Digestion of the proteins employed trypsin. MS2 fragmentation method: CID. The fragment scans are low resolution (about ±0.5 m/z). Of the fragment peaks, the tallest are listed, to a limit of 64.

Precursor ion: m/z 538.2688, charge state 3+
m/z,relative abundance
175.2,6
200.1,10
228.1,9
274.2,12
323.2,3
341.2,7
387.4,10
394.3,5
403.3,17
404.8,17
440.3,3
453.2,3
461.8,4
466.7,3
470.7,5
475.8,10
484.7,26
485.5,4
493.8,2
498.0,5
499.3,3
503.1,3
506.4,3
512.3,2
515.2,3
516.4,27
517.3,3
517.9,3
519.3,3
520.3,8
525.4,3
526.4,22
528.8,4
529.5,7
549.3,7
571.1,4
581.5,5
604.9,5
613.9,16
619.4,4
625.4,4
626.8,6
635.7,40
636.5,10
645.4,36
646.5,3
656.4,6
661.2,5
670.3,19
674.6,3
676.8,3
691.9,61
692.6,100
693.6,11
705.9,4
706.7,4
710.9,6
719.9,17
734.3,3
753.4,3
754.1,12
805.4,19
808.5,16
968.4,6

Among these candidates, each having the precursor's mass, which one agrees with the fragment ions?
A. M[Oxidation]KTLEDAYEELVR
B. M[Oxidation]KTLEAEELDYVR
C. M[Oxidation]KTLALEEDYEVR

Result: A, M[Oxidation]KTLEDAYEELVR. Matching the b and y ions to the spectrum gives 20 for A, 7 for B and 10 for C.

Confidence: 0.99
Ions assigned: 175.2 -> y1; 274.2 -> y2; 387.4 -> y3; 516.4 -> y4; 645.4 -> y5; 323.2 -> y5(2+); 808.5 -> y6; 404.8 -> y6(2+); 440.3 -> y7(2+); 619.4 -> b5; 734.3 -> b6; 805.4 -> b7; 403.3 -> b7(2+); 968.4 -> b8; 484.7 -> b8(2+); 549.3 -> b9(2+); 613.9 -> b10(2+); 670.3 -> b11(2+); 719.9 -> b12(2+); 499.3 -> y4-17; 475.8 -> b8-18(2+); 517.3 -> y4+i; 646.5 -> y5+i